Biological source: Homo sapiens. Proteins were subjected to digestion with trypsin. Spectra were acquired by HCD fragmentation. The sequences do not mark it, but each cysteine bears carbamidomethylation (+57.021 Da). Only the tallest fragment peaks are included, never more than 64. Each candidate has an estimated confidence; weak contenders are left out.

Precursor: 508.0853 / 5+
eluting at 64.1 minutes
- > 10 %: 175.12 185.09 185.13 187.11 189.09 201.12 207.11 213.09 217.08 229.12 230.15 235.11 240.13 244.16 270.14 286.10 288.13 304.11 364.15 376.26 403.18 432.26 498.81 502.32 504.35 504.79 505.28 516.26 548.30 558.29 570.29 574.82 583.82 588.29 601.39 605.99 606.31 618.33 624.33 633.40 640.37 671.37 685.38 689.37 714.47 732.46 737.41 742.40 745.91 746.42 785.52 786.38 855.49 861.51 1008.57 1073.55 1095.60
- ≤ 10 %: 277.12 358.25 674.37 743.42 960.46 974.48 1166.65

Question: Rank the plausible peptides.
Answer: VSTDLGSGDKILALASFEVEKTKK [very likely]

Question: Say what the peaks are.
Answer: 376.26 [y3] | 504.35 [y4] | 633.40 [y5] | 732.46 [y6] | 861.51 [y7] | 1008.57 [y8] | 504.79 [y8²⁺] | 1095.60 [y9] | 548.30 [y9²⁺] | 1166.65 [y10] | 583.82 [y10²⁺] | 640.37 [y11²⁺] | 674.37 [y19³⁺] | 187.11 [b2] | 403.18 [b4] | 516.26 [b5] | 960.46 [b10] | 1073.55 [b11] | 358.25 [y3-H2O] | 244.16 [y4-NH3²⁺] | 574.82 [y10-H2O²⁺] | 270.14 [b3-H2O] | 286.10 [int. STD-H2O] | 304.11 [int. STD] | 364.15 [int. SFE]

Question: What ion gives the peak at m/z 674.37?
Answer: The peak at m/z 674.37 is assigned to y19³⁺, which represents the last 19 residues (GSGDKILALASFEVEKTKK), charge 3+.

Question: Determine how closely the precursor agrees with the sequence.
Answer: The m/z should be 508.0832 in theory, so the error is +4.1 ppm.

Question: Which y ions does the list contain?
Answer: y3, y4, y5, y6, y7, y8, y9, y10, y11 and y19.

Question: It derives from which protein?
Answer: Protein LZIC (LZIC, Q8WZA0), residues 167 to 190.